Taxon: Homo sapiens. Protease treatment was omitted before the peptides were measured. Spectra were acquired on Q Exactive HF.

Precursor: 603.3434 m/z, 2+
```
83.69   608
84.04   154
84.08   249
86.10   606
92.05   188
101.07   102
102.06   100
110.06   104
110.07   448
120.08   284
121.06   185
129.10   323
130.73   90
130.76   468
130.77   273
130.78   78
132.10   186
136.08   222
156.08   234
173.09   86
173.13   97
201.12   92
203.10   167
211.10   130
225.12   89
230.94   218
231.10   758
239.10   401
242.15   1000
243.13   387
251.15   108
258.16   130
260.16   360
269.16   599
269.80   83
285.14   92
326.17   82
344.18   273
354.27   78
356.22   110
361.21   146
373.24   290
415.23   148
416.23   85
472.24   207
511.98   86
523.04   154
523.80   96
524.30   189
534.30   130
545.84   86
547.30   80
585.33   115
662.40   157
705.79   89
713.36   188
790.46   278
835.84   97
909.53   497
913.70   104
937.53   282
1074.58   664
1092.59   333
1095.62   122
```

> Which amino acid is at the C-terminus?
Leucine or isoleucine, L/I.

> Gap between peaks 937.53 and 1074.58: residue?
Between the peaks lies a gap of 137.05, matching histidine (H), for which the residue mass is 137.06.

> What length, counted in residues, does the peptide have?
Its length is 9 residues.

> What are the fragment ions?
1074.58 b8 | 86.10 imm. L/I | 269.16 y2 | 909.53 a7 | 110.07 imm. H | 120.08 imm. F | 937.53 b7 | 790.46 b6 | 84.08 imm. K-NH3 | 136.08 imm. Y | 132.10 y1 | 662.40 b5 | 84.04 imm. Q-NH3 | 258.16 b2 | 534.30 b4 | 251.15 y2-H2O | 101.07 imm. Q | 416.23 y3

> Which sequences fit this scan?
TRYLKQFHL
Chance of being right: 99%

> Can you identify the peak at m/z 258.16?
For m/z 258.16, the assignment is b2: the first 2 residues (TR), charge 1+.

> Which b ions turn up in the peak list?
b2, b4, b5, b6, b7 and b8.

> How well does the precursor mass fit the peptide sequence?
Theoretical m/z 603.3431; mass error +0.5 ppm.